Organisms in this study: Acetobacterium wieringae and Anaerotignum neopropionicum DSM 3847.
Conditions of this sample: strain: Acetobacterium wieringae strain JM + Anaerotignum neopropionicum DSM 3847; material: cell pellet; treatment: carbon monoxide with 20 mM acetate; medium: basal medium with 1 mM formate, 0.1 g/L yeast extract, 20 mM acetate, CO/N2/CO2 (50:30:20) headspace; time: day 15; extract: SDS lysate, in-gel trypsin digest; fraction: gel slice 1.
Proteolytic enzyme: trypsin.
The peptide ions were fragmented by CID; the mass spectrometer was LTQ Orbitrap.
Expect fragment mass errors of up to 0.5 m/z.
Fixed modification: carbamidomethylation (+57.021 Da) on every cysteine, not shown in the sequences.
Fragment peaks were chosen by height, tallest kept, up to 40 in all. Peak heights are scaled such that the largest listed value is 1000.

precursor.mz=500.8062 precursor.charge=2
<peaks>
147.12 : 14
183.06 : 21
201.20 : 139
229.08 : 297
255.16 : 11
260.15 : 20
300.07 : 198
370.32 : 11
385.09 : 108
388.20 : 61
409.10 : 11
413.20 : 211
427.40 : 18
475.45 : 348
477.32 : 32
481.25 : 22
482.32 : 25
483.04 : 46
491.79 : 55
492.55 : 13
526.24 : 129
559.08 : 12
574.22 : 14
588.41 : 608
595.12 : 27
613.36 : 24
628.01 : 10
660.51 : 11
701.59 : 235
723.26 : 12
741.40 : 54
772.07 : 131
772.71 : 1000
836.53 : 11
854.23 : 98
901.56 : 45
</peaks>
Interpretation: VEAILSQLK
Assignment confidence: 0.99
Modifications: none | Chemical formula: C45H81N11O14 | Theoretical neutral mass: 999.5964 Da | Explained intensity: 60% | Bonds covered: 8 of 8 | Protein: R-phenyllactate dehydratase beta subunit (fldC, A0A136WEH2) | Organism: Anaerotignum neopropionicum
Interpreted peaks:
- 147.12: y1 +K
- 260.15: y2 +L
- 388.20: y3 +Q
- 475.45: y4 +S
- 588.41: y5 +L
- 701.59: y6 +I
- 901.56: y8 +EA
- 229.08: b2 +VE
- 300.07: b3 +A
- 413.20: b4 +I
- 526.24: b5 +L
- 613.36: b6 +S
- 741.40: b7 +Q
- 201.20: a2
- 491.79: p-H2O²⁺